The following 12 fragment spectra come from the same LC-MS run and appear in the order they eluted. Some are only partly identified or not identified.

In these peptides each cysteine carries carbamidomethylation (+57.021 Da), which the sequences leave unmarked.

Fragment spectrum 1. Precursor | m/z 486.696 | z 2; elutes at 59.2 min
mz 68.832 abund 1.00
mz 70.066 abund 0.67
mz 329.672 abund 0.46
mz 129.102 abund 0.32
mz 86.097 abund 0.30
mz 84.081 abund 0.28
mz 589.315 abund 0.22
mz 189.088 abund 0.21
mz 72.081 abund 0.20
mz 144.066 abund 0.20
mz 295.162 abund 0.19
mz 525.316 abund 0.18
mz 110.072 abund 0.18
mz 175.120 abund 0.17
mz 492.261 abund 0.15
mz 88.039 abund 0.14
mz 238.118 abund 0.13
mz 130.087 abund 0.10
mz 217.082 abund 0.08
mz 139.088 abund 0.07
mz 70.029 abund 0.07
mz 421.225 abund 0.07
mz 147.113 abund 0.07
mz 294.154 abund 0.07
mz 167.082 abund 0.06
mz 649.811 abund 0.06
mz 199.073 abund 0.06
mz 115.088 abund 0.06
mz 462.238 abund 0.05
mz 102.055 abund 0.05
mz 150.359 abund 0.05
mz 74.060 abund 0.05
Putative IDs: {"DTS[+79.9663]PAM[+15.9949]VR": 0.98}
Theoretical neutral mass: 971.3783 Da; Backbone bonds with an ion: 5 of 7
What each peak is:
mz 68.832 abund 1.00 (unknown)
mz 70.066 abund 0.67 (imm. P)
mz 329.672 abund 0.46 (y6-H3PO4^2+)
mz 129.102 abund 0.32 (unknown)
mz 86.097 abund 0.30 (unknown)
mz 84.081 abund 0.28 (unknown)
mz 589.315 abund 0.22 (y5)
mz 189.088 abund 0.21 (a2)
mz 72.081 abund 0.20 (imm. V)
mz 144.066 abund 0.20 (unknown)
mz 295.162 abund 0.19 (y5^2+)
mz 525.316 abund 0.18 (y5-CH4SO)
mz 110.072 abund 0.18 (unknown)
mz 175.120 abund 0.17 (y1)
mz 492.261 abund 0.15 (y4)
mz 88.039 abund 0.14 (a1)
mz 238.118 abund 0.13 (y4-NH3^2+)
mz 130.087 abund 0.10 (unknown)
mz 217.082 abund 0.08 (b2)
mz 139.088 abund 0.07 (unknown)
mz 70.029 abund 0.07 (unknown)
mz 421.225 abund 0.07 (y3)
mz 147.113 abund 0.07 (unknown)
mz 294.154 abund 0.07 (unknown)
mz 167.082 abund 0.06 (unknown)
mz 649.811 abund 0.06 (unknown)
mz 199.073 abund 0.06 (b2-H2O)
mz 115.088 abund 0.06 (unknown)
mz 462.238 abund 0.05 (unknown)
mz 102.055 abund 0.05 (unknown)
mz 150.359 abund 0.05 (unknown)
mz 74.060 abund 0.05 (imm. T)

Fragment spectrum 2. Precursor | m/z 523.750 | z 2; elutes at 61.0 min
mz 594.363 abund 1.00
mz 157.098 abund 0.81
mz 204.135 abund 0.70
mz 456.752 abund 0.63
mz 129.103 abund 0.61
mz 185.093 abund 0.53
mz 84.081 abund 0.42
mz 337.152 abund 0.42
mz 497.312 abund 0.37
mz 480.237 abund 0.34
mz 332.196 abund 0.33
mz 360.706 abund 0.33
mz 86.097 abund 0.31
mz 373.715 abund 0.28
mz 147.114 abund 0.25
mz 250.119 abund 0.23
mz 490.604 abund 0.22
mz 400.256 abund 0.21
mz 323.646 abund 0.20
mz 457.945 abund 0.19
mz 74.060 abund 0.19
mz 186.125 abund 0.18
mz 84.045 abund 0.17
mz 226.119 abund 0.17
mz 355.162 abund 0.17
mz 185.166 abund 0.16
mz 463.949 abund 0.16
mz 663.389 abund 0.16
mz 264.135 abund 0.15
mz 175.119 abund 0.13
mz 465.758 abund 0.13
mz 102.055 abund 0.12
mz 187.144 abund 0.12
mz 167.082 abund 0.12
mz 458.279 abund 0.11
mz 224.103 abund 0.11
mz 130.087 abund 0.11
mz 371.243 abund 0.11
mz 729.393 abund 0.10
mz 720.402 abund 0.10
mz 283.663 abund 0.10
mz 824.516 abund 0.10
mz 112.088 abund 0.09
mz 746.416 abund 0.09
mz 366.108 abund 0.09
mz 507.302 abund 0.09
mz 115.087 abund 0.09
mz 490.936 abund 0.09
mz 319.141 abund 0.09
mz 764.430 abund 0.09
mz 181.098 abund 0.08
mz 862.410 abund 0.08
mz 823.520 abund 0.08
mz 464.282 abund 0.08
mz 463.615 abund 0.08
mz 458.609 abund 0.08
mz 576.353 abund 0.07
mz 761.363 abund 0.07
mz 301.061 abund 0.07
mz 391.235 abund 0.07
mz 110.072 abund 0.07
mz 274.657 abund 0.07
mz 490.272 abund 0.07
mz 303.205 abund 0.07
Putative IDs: {"SPTS[+79.9663]PPPVGK": 0.99}
Theoretical neutral mass: 1045.4845 Da; Backbone bonds with an ion: 9 of 9
What each peak is:
mz 594.363 abund 1.00 (y6)
mz 157.098 abund 0.81 (a2)
mz 204.135 abund 0.70 (y2)
mz 456.752 abund 0.63 (unknown)
mz 129.103 abund 0.61 (y1-H2O)
mz 185.093 abund 0.53 (b2)
mz 84.081 abund 0.42 (imm. K-NH3)
mz 337.152 abund 0.42 (unknown)
mz 497.312 abund 0.37 (y5)
mz 480.237 abund 0.34 (y9^2+)
mz 332.196 abund 0.33 (y7-H3PO4^2+)
mz 360.706 abund 0.33 (unknown)
mz 86.097 abund 0.31 (unknown)
mz 373.715 abund 0.28 (unknown)
mz 147.114 abund 0.25 (y1)
mz 250.119 abund 0.23 (unknown)
mz 490.604 abund 0.22 (unknown)
mz 400.256 abund 0.21 (y4)
mz 323.646 abund 0.20 (unknown)
mz 457.945 abund 0.19 (unknown)
mz 74.060 abund 0.19 (imm. T)
mz 186.125 abund 0.18 (y2-H2O)
mz 84.045 abund 0.17 (unknown)
mz 226.119 abund 0.17 (unknown)
mz 355.162 abund 0.17 (b4-H3PO4)
mz 185.166 abund 0.16 (unknown)
mz 463.949 abund 0.16 (unknown)
mz 663.389 abund 0.16 (y7-H3PO4)
mz 264.135 abund 0.15 (unknown)
mz 175.119 abund 0.13 (unknown)
mz 465.758 abund 0.13 (unknown)
mz 102.055 abund 0.12 (unknown)
mz 187.144 abund 0.12 (unknown)
mz 167.082 abund 0.12 (b2-H2O)
mz 458.279 abund 0.11 (unknown)
mz 224.103 abund 0.11 (unknown)
mz 130.087 abund 0.11 (y1-NH3)
mz 371.243 abund 0.11 (unknown)
mz 729.393 abund 0.10 (unknown)
mz 720.402 abund 0.10 (unknown)
mz 283.663 abund 0.10 (unknown)
mz 824.516 abund 0.10 (unknown)
mz 112.088 abund 0.09 (unknown)
mz 746.416 abund 0.09 (unknown)
mz 366.108 abund 0.09 (PTS[+79.9663] internal)
mz 507.302 abund 0.09 (unknown)
mz 115.087 abund 0.09 (unknown)
mz 490.936 abund 0.09 (unknown)
mz 319.141 abund 0.09 (unknown)
mz 764.430 abund 0.09 (y8-H3PO4)
mz 181.098 abund 0.08 (unknown)
mz 862.410 abund 0.08 (y8)
mz 823.520 abund 0.08 (unknown)
mz 464.282 abund 0.08 (unknown)
mz 463.615 abund 0.08 (unknown)
mz 458.609 abund 0.08 (unknown)
mz 576.353 abund 0.07 (unknown)
mz 761.363 abund 0.07 (y7)
mz 301.061 abund 0.07 (unknown)
mz 391.235 abund 0.07 (PPPV internal)
mz 110.072 abund 0.07 (unknown)
mz 274.657 abund 0.07 (unknown)
mz 490.272 abund 0.07 (unknown)
mz 303.205 abund 0.07 (y3)

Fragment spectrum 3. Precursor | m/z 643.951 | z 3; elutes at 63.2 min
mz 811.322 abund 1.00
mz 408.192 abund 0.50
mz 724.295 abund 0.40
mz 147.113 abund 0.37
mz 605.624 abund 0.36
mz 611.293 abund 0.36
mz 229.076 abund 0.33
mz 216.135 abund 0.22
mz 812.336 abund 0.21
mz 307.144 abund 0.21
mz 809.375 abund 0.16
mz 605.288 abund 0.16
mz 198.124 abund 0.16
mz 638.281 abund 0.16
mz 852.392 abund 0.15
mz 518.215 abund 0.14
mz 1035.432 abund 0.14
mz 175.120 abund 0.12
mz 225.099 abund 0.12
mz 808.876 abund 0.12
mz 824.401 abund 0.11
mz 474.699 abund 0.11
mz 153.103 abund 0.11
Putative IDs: {"KSSLS[+79.9663]QIASHSGGSDTCK": 0.50, "KSS[+79.9663]LSQIASHSGGSDTCK": 0.40, "KS[+79.9663]SLSQIASHSGGSDTCK": 0.10}
What each peak is (top candidate):
mz 811.322 abund 1.00 (y8)
mz 408.192 abund 0.50 (y3)
mz 724.295 abund 0.40 (y7)
mz 147.113 abund 0.37 (y1)
mz 605.624 abund 0.36 (unknown)
mz 611.293 abund 0.36 (prec-H3PO4^3+)
mz 229.076 abund 0.33 (unknown)
mz 216.135 abund 0.22 (b2)
mz 812.336 abund 0.21 (unknown)
mz 307.144 abund 0.21 (y2)
mz 809.375 abund 0.16 (y16-H3PO4^2+ 13C)
mz 605.288 abund 0.16 (unknown)
mz 198.124 abund 0.16 (b2-H2O)
mz 638.281 abund 0.16 (prec-NH3^3+)
mz 852.392 abund 0.15 (y17-H3PO4^2+)
mz 518.215 abund 0.14 (y10^2+)
mz 1035.432 abund 0.14 (y10)
mz 175.120 abund 0.12 (unknown)
mz 225.099 abund 0.12 (SH internal)
mz 808.876 abund 0.12 (y16-H3PO4^2+)
mz 824.401 abund 0.11 (b7)
mz 474.699 abund 0.11 (y9^2+)
mz 153.103 abund 0.11 (unknown)

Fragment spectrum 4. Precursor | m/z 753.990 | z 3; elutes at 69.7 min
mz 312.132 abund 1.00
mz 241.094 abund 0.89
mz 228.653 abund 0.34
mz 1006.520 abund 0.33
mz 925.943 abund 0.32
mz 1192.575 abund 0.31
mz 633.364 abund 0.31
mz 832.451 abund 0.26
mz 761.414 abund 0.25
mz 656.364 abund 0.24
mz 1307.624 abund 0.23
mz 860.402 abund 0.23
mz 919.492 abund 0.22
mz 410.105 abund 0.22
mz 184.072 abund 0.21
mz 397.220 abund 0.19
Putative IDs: {"NS[+79.9663]GAIEETADGESSAQSAAEKK": 0.90}
Theoretical neutral mass: 2258.9540 Da; Backbone bonds with an ion: 8 of 21
What each peak is:
mz 312.132 abund 1.00 (b4-H3PO4)
mz 241.094 abund 0.89 (b3-H3PO4)
mz 228.653 abund 0.34 (unknown)
mz 1006.520 abund 0.33 (y10)
mz 925.943 abund 0.32 (y18^2+)
mz 1192.575 abund 0.31 (y12)
mz 633.364 abund 0.31 (y6)
mz 832.451 abund 0.26 (y8)
mz 761.414 abund 0.25 (y7)
mz 656.364 abund 0.24 (unknown)
mz 1307.624 abund 0.23 (y13)
mz 860.402 abund 0.23 (y17-H2O^2+)
mz 919.492 abund 0.22 (y9)
mz 410.105 abund 0.22 (b4)
mz 184.072 abund 0.21 (b2-H3PO4)
mz 397.220 abund 0.19 (unknown)

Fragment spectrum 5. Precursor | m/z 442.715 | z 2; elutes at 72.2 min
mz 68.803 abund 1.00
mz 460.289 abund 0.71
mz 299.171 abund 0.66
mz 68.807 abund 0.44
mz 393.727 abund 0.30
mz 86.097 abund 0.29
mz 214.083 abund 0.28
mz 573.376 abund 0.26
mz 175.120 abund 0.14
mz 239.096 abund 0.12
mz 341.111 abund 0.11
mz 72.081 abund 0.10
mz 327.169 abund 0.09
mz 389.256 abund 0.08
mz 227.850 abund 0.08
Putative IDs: {"S[+79.9663]GSIATLR": 0.55, "SGS[+79.9663]IATLR": 0.45}
What each peak is (top candidate):
mz 68.803 abund 1.00 (unknown)
mz 460.289 abund 0.71 (y4)
mz 299.171 abund 0.66 (unknown)
mz 68.807 abund 0.44 (unknown)
mz 393.727 abund 0.30 (prec-H3PO4^2+)
mz 86.097 abund 0.29 (imm. L/I)
mz 214.083 abund 0.28 (b3-H3PO4)
mz 573.376 abund 0.26 (y5)
mz 175.120 abund 0.14 (y1)
mz 239.096 abund 0.12 (unknown)
mz 341.111 abund 0.11 (unknown)
mz 72.081 abund 0.10 (unknown)
mz 327.169 abund 0.09 (b4-H3PO4)
mz 389.256 abund 0.08 (y3)
mz 227.850 abund 0.08 (unknown)

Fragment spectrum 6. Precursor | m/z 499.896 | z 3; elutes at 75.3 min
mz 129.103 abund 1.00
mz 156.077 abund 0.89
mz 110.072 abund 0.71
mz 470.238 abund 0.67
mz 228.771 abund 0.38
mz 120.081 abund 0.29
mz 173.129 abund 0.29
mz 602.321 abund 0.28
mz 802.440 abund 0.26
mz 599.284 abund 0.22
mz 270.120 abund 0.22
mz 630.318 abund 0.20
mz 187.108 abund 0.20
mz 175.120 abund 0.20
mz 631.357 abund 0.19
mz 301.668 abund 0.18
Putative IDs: {"KIQFNS[+79.9663]TESLNH": 0.75, "KIQFNST[+79.9663]ESLNH": 0.15}
What each peak is (top candidate):
mz 129.103 abund 1.00 (unknown)
mz 156.077 abund 0.89 (y1)
mz 110.072 abund 0.71 (imm. H)
mz 470.238 abund 0.67 (y4)
mz 228.771 abund 0.38 (unknown)
mz 120.081 abund 0.29 (imm. F)
mz 173.129 abund 0.29 (unknown)
mz 602.321 abund 0.28 (unknown)
mz 802.440 abund 0.26 (unknown)
mz 599.284 abund 0.22 (y5)
mz 270.120 abund 0.22 (y2)
mz 630.318 abund 0.20 (unknown)
mz 187.108 abund 0.20 (unknown)
mz 175.120 abund 0.20 (unknown)
mz 631.357 abund 0.19 (b5)
mz 301.668 abund 0.18 (unknown)

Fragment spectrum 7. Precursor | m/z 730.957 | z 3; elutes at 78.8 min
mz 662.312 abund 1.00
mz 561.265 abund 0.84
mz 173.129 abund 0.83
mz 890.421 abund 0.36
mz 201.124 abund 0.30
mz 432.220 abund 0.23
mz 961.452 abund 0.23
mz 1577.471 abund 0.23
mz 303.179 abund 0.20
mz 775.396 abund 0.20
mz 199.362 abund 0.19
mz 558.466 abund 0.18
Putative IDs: {"SLSSAEDS[+79.9663]EDEADLTEEQR": 0.30, "SLS[+79.9663]SAEDSEDEADLTEEQR": 0.30, "SLSS[+79.9663]AEDSEDEADLTEEQR": 0.30}
What each peak is (top candidate):
mz 662.312 abund 1.00 (y5)
mz 561.265 abund 0.84 (y4)
mz 173.129 abund 0.83 (a2)
mz 890.421 abund 0.36 (y7)
mz 201.124 abund 0.30 (b2)
mz 432.220 abund 0.23 (y3)
mz 961.452 abund 0.23 (y8)
mz 1577.471 abund 0.23 (unknown)
mz 303.179 abund 0.20 (y2)
mz 775.396 abund 0.20 (y6)
mz 199.362 abund 0.19 (unknown)
mz 558.466 abund 0.18 (unknown)

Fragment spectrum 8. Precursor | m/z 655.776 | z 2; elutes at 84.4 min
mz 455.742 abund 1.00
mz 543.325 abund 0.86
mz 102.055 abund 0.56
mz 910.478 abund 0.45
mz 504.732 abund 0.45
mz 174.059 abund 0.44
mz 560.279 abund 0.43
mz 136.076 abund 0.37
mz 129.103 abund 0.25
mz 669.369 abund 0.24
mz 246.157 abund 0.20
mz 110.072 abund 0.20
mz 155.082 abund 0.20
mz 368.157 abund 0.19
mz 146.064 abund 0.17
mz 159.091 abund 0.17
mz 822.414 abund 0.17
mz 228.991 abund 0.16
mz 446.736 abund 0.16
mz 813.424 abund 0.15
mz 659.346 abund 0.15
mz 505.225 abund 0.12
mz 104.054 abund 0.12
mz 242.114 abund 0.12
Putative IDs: {"[+42.0106]-MEPGSGS[+79.9663]PLSAR": 0.95}
Theoretical neutral mass: 1309.5374 Da; Backbone bonds with an ion: 4 of 11
What each peak is:
mz 455.742 abund 1.00 (y10-H3PO4^2+)
mz 543.325 abund 0.86 (y5)
mz 102.055 abund 0.56 (imm. E)
mz 910.478 abund 0.45 (y10-H3PO4)
mz 504.732 abund 0.45 (y10^2+)
mz 174.059 abund 0.44 (b1)
mz 560.279 abund 0.43 (unknown)
mz 136.076 abund 0.37 (unknown)
mz 129.103 abund 0.25 (unknown)
mz 669.369 abund 0.24 (y7-H3PO4)
mz 246.157 abund 0.20 (y2)
mz 110.072 abund 0.20 (unknown)
mz 155.082 abund 0.20 (PG internal)
mz 368.157 abund 0.19 (unknown)
mz 146.064 abund 0.17 (a1)
mz 159.091 abund 0.17 (unknown)
mz 822.414 abund 0.17 (unknown)
mz 228.991 abund 0.16 (unknown)
mz 446.736 abund 0.16 (unknown)
mz 813.424 abund 0.15 (y9-H3PO4)
mz 659.346 abund 0.15 (unknown)
mz 505.225 abund 0.12 (unknown)
mz 104.054 abund 0.12 (imm. M)
mz 242.114 abund 0.12 (PGS internal)

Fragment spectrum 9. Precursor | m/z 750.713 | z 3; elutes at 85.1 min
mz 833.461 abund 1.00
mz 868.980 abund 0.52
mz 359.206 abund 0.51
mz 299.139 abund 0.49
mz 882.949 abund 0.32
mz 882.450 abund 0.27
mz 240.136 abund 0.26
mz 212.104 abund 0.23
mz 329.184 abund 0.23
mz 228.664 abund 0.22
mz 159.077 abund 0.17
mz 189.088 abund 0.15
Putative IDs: {"ASASVAPGLQSSASAAVIRS[+79.9663]PSR": 0.40, "ASASVAPGLQSSAS[+79.9663]AAVIRSPSR": 0.05, "ASASVAPGLQSS[+79.9663]ASAAVIRSPSR": 0.05, "ASASVAPGLQS[+79.9663]SASAAVIRSPSR": 0.05, "other": 0.45}
What each peak is (top candidate):
mz 833.461 abund 1.00 (y17-H3PO4^2+)
mz 868.980 abund 0.52 (y18-H3PO4^2+)
mz 359.206 abund 0.51 (y3)
mz 299.139 abund 0.49 (b4-H2O)
mz 882.949 abund 0.32 (unknown)
mz 882.450 abund 0.27 (b10)
mz 240.136 abund 0.26 (unknown)
mz 212.104 abund 0.23 (b3-H2O)
mz 329.184 abund 0.23 (LQS internal)
mz 228.664 abund 0.22 (unknown)
mz 159.077 abund 0.17 (b2)
mz 189.088 abund 0.15 (unknown)

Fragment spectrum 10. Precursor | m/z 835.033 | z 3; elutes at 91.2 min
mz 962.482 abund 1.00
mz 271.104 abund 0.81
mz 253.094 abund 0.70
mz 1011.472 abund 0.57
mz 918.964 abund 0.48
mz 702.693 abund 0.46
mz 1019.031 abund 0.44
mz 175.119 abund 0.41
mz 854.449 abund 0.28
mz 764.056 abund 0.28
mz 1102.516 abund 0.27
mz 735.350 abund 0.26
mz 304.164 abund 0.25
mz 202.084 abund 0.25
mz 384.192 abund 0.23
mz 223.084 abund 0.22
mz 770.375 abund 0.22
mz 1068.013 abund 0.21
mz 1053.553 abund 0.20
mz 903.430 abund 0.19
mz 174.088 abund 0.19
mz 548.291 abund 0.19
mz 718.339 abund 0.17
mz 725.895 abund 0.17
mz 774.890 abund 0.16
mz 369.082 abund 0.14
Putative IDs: {"NSS[+79.9663]LSEGEALIES[+79.9663]RPPSREER": 0.50, "NSS[+79.9663]LSEGEALIESRPPS[+79.9663]REER": 0.45}
What each peak is (top candidate):
mz 962.482 abund 1.00 (y17-H3PO4^2+)
mz 271.104 abund 0.81 (b3-H3PO4)
mz 253.094 abund 0.70 (unknown)
mz 1011.472 abund 0.57 (y17^2+)
mz 918.964 abund 0.48 (y16-H3PO4^2+)
mz 702.693 abund 0.46 (unknown)
mz 1019.031 abund 0.44 (y18-H3PO4^2+)
mz 175.119 abund 0.41 (y1)
mz 854.449 abund 0.28 (y15-H3PO4^2+)
mz 764.056 abund 0.28 (unknown)
mz 1102.516 abund 0.27 (y19-H3PO4^2+)
mz 735.350 abund 0.26 (unknown)
mz 304.164 abund 0.25 (y2)
mz 202.084 abund 0.25 (b2)
mz 384.192 abund 0.23 (b4-H3PO4)
mz 223.084 abund 0.22 (unknown)
mz 770.375 abund 0.22 (unknown)
mz 1068.013 abund 0.21 (y18^2+)
mz 1053.553 abund 0.20 (unknown)
mz 903.430 abund 0.19 (y15^2+)
mz 174.088 abund 0.19 (a2)
mz 548.291 abund 0.19 (y9-H3PO4^2+)
mz 718.339 abund 0.17 (y11^2+)
mz 725.895 abund 0.17 (y12-H3PO4^2+)
mz 774.890 abund 0.16 (y12^2+)
mz 369.082 abund 0.14 (b3)

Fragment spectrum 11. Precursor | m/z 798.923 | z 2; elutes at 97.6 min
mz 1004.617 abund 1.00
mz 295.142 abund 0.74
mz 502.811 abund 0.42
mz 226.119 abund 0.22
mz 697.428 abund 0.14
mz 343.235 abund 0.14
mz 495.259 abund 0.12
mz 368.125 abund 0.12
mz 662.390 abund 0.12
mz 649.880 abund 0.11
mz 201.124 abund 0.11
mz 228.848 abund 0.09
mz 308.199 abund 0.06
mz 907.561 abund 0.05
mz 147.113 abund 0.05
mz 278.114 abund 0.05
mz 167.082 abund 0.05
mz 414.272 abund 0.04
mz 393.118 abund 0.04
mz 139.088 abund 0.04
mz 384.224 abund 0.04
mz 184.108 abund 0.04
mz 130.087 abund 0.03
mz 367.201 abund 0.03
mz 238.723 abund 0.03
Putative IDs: {"SLS[+79.9663]PQPPLPSVAPVK": 0.99}
Theoretical neutral mass: 1595.8324 Da; Backbone bonds with an ion: 8 of 14
What each peak is:
mz 1004.617 abund 1.00 (y10)
mz 295.142 abund 0.74 (unknown)
mz 502.811 abund 0.42 (y10^2+)
mz 226.119 abund 0.22 (PQ internal)
mz 697.428 abund 0.14 (y7)
mz 343.235 abund 0.14 (y3)
mz 495.259 abund 0.12 (b5-H3PO4)
mz 368.125 abund 0.12 (b3)
mz 662.390 abund 0.12 (unknown)
mz 649.880 abund 0.11 (y13-H3PO4^2+)
mz 201.124 abund 0.11 (b2)
mz 228.848 abund 0.09 (unknown)
mz 308.199 abund 0.06 (PPL internal)
mz 907.561 abund 0.05 (y9)
mz 147.113 abund 0.05 (y1)
mz 278.114 abund 0.05 (unknown)
mz 167.082 abund 0.05 (unknown)
mz 414.272 abund 0.04 (y4)
mz 393.118 abund 0.04 (S[+79.9663]PQ internal)
mz 139.088 abund 0.04 (unknown)
mz 384.224 abund 0.04 (unknown)
mz 184.108 abund 0.04 (unknown)
mz 130.087 abund 0.03 (y1-NH3)
mz 367.201 abund 0.03 (b4-H3PO4)
mz 238.723 abund 0.03 (unknown)

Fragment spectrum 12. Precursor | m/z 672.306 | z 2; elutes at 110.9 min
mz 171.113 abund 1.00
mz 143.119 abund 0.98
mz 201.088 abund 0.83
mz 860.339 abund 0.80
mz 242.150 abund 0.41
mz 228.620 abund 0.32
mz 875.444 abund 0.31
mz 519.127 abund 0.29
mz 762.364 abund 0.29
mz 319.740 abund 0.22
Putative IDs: {"GIAEIACAFS[+79.9663]PK": 0.90}
Theoretical neutral mass: 1342.5992 Da; Backbone bonds with an ion: 3 of 11
What each peak is:
mz 171.113 abund 1.00 (b2)
mz 143.119 abund 0.98 (a2)
mz 201.088 abund 0.83 (AE internal)
mz 860.339 abund 0.80 (y7)
mz 242.150 abund 0.41 (b3)
mz 228.620 abund 0.32 (unknown)
mz 875.444 abund 0.31 (y8-H3PO4)
mz 519.127 abund 0.29 (unknown)
mz 762.364 abund 0.29 (y7-H3PO4)
mz 319.740 abund 0.22 (unknown)

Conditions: The sample analysed here came from Caenorhabditis elegans. The study asks how C. elegans encodes a learned salt concentration, and seeks neuronal targets of the kinase PKC-1. Neuron-specific proteins were biotinylated by pan-neuronal TurboID and enriched with streptavidin. Total and phosphopeptide profiles were then compared between pkc-1 loss-of-function mutants and worms expressing gain-of-function pkc-1 pan-neuronally, in triplicate. Conditions of this sample: material: whole animals, neuronal proteins labelled by TurboID; genotype: pan-neuronal pkc-1(A160E) gain of function; pan-neuronal TurboID; time: young adult; extract: streptavidin-enriched proteins, phosphopeptides. Digested with trypsin. The mass spectrometer used was Q Exactive HF, with HCD as the fragmentation method.